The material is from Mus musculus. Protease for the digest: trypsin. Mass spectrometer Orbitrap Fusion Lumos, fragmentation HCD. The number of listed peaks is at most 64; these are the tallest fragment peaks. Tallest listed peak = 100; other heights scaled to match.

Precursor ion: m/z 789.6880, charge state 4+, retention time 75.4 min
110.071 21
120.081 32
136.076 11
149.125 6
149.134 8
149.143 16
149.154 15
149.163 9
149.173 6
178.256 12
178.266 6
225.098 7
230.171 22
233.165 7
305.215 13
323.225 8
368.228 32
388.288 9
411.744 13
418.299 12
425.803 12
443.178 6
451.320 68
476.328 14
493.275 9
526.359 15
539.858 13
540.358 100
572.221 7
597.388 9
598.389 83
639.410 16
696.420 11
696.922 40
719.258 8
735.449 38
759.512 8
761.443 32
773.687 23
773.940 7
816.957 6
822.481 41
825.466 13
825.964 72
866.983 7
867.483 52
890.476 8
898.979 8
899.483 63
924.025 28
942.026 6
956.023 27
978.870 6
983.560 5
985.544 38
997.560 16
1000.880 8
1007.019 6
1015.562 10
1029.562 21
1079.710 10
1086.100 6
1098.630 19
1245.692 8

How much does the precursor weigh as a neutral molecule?
3154.723 Da, calculated as (m/z − 1.00728) × 4.

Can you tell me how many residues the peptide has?
The peptide has 18 residues.

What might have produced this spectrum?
{"[TMTpro]-LK[TMTpro]TQPTDEEM[Oxidation]LFIYSHFK[TMTpro]": "99%"}

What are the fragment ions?
* 110.071 = imm. H
* 120.081 = imm. F
* 136.076 = imm. Y
* 225.098 = internal-SH
* 305.215 = tag ion
* 368.228 = y3++
* 411.744 = y4++
* 418.299 = b1
* 425.803 = b2++
* 443.178 = internal-PTDE
* 451.320 = y1
* 476.328 = b3++
* 493.275 = y5++
* 540.358 = b4++
* 572.221 = internal-PTDEE
* 598.389 = y2
* 639.410 = b6++
* 696.922 = b7++
* 719.258 = internal-PTDEEM[Oxidation]
* 735.449 = y3
* 761.443 = b8++
* 773.687 = precursor-CH4SO++++
* 773.940 = precursor-CH4SO++++ M+1
* 816.957 = b9-H2O++
* 822.481 = y4
* 825.964 = b9++
* 890.476 = b10-H2O++
* 899.483 = b10++
* 956.023 = b11++
* 985.544 = y5
* 1029.562 = b12++
* 1079.710 = b4
* 1086.100 = b13++
* 1098.630 = y6
* 1245.692 = y7

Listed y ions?
y1, y2, y3, y4, y5, y6 and y7.

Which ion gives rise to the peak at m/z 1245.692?
For m/z 1245.692, the assignment is y7: the last 7 residues (FIYSHFK), charge 1+.